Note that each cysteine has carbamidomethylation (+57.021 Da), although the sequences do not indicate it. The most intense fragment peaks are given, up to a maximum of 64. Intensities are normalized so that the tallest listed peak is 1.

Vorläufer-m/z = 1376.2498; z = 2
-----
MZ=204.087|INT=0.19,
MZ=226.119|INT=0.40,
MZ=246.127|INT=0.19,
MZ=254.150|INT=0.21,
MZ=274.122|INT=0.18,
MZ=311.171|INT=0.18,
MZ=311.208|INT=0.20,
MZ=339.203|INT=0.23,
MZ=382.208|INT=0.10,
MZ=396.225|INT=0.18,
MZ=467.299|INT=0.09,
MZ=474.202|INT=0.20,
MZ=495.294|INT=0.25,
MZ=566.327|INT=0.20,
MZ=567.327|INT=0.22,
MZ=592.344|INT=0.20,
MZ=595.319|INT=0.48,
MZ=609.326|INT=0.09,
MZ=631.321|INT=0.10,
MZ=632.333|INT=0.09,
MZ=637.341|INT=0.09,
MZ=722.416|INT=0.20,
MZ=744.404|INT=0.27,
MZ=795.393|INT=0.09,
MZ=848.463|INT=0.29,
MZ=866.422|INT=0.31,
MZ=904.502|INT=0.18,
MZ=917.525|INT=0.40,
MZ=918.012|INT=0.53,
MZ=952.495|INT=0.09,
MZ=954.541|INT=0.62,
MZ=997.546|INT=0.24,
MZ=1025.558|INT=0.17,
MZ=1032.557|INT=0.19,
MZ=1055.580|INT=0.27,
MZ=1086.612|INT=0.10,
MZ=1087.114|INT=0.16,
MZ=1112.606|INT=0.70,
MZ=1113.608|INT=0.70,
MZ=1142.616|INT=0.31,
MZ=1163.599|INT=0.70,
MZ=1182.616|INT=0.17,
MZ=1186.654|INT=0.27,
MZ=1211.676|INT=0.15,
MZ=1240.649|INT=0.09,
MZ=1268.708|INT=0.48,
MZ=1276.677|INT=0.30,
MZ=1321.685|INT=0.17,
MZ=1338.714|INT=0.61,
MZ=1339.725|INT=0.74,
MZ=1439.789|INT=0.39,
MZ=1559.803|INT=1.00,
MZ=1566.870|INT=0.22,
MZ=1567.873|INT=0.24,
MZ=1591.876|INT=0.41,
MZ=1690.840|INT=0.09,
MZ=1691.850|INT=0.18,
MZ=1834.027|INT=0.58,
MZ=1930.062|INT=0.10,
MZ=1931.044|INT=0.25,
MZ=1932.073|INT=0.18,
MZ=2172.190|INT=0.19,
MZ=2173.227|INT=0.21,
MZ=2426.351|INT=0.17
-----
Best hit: [Acetyl]-GAGVPGVPGAIPGIGGIAGVGTPAAAAAAAAAAK
Match confidence: 90%
Calculated mass: 2750.5079 Da
Precursor mass error: -8.3 ppm
Share of listed intensity explained: 41%
Protein match: Elastin (ELN, P15502)
Stretches of unproven order: G1-V7, P8-I11, P12-I14, G15-I17, P23-K34
Annotated peaks: 1339.725 = y17, 1113.608 = y14 13C, 1112.606 = y14, 954.541 = y12, 1834.027 = y23, 1268.708 = y16, 917.525 = y23++, 226.119 = internal PGA, 1055.580 = y13, 495.294 = internal PGIGGI, 1567.873 = y20 13C, 997.546 = b12-H2O, 339.203 = internal PGAI, 1566.870 = y20, 254.150 = internal GVP, 2172.190 = y27, 311.171 = internal GVPG, 1087.114 = y27++ 13C, 1211.676 = y15, 382.208 = internal PGIGG, 1086.612 = y27++, 1930.062 = y24-NH3

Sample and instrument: Sample source (organism): Homo sapiens. Experimental condition: material: lung tissue; clinical group: adjacent non-malignant lung tissue; method: nanoLC-MS/MS, Q Exactive Plus, data-dependent, label-free. Fragmentation was done with HCD.